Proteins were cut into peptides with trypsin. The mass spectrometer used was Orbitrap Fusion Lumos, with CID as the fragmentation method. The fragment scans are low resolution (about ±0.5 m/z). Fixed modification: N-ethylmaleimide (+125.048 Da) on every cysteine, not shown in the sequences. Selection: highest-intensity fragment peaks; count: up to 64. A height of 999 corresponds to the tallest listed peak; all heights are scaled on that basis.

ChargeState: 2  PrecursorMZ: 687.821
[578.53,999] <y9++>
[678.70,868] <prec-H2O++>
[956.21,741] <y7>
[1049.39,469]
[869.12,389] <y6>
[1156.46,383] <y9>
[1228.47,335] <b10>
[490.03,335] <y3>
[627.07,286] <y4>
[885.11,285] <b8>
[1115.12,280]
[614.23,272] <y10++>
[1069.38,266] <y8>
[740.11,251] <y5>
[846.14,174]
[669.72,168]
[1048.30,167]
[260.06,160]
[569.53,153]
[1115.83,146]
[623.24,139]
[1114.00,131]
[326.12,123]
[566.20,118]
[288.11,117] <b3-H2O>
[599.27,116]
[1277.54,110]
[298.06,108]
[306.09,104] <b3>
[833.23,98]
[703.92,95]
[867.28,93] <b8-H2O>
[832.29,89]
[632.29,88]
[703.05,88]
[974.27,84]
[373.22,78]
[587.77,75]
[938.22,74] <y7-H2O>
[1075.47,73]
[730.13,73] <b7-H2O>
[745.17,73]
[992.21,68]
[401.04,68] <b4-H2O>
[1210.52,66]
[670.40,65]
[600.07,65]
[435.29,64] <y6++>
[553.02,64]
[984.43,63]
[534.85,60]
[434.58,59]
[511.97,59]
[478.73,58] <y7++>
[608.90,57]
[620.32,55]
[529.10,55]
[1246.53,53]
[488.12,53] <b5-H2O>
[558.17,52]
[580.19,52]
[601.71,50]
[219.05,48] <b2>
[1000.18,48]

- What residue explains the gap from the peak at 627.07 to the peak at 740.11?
  The interval measures 113.04 and matches leucine or isoleucine (L/I), residue mass 113.08.

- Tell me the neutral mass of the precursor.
  Multiplying (m/z − 1.00728) by 2 gives a neutral mass of 1373.627 Da.

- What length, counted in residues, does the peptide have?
  11 amino acid residues.

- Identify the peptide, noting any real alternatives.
  FASLSELHCDK
ID confidence: 99%

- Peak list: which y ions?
  y3, y4, y5, y6, y7, y8, y9 and y10.

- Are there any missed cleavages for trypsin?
  Missed cleavages: none.